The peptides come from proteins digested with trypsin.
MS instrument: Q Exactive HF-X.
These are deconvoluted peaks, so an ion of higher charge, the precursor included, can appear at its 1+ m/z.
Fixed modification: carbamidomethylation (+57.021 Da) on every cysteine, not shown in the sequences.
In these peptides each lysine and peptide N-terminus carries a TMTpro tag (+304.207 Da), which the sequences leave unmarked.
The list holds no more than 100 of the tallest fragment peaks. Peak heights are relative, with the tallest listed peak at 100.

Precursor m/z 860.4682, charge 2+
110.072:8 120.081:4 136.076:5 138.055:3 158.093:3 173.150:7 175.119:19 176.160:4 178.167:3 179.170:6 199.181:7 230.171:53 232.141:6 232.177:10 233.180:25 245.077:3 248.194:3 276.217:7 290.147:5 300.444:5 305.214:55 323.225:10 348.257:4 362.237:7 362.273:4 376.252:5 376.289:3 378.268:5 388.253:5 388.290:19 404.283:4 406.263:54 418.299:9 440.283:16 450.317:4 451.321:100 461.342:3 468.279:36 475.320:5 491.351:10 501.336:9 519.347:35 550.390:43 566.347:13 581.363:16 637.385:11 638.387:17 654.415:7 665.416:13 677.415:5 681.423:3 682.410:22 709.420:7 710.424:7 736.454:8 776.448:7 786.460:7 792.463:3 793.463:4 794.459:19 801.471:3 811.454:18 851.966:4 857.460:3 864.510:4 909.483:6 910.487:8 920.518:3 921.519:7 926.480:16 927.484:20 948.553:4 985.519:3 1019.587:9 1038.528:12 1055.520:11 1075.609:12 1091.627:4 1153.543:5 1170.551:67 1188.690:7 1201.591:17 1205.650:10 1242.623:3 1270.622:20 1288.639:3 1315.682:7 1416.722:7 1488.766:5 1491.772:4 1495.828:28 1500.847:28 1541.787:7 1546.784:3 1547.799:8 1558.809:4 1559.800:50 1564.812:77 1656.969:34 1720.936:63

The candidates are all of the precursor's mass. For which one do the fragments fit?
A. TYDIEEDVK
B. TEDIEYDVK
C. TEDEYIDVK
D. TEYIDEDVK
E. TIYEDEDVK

The peptide is TIYEDEDVK (E). Counting the matched b and y ions gives 8 for A, 6 for B, 6 for C, 10 for D and 14 for E.

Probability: 99%
Marked peaks:
y1 451.321
y2 550.390
y3 665.416
y4 794.459
y5 909.483
y6 1038.528
y7 1201.591
b1 406.263
b2 519.347
b3 682.410
b4 811.454
b5 926.480
b6 1055.520
b7 1170.551
y4-18 776.448
b2-18 501.336
a1 378.268
a2 491.351
a3 654.415
imm. Y 136.076
intact tag 305.214